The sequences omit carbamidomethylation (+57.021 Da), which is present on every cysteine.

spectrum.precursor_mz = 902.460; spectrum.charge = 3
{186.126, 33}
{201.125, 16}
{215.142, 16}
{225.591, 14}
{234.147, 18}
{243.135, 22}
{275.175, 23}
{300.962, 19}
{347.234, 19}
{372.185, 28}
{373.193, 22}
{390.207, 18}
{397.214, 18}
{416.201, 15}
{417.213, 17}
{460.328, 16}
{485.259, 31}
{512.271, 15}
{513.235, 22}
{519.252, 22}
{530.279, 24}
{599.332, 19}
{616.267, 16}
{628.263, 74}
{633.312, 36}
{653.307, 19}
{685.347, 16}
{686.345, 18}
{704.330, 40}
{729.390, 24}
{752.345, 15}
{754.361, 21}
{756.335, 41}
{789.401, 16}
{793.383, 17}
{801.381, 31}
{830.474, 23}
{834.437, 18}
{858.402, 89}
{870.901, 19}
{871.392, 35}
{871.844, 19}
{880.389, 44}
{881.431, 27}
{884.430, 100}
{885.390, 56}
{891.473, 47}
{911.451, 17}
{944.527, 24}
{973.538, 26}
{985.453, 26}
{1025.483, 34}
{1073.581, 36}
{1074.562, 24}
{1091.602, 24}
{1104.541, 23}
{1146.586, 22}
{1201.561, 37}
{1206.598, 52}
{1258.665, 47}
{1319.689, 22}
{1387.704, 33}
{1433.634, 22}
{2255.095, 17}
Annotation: 234.147 [y2 +SK], 347.234 [y3 +L], 944.527 [y8], 1073.581 [y9 +E], 1258.665 [y11 +GQ], 1387.704 [y12 +E], 1206.598 [y22++], 685.347 [b6], 985.453 [b10], 1201.561 [b12-H2O]
Leading candidate: GVHFLMADGGFSVEGQENLQEILSK (confidence 90%)
PTMs: none | Molecular formula: C119H185N31O39S | Theoretical neutral mass: 2704.3167 Da | Cleavages seen: 9 of 24 | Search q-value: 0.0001 | Protein match: Cap-specific mRNA (nucleoside-2'-O-)-methyltransferase 1 (CMTR1, Q8N1G2) | Order not shown by the fragments: G1-H3, F4-M6, A7-G10, F11-V13, G15-Q16, N18-I22, S24-K25

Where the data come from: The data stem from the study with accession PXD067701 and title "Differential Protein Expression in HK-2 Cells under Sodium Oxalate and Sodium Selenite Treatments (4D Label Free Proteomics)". Taxon: Homo sapiens. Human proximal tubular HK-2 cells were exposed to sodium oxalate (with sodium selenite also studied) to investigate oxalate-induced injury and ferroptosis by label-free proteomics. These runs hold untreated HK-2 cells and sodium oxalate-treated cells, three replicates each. The peptides result from digestion with trypsin. The instrument in this experiment was Q Exactive; ions were fragmented by HCD.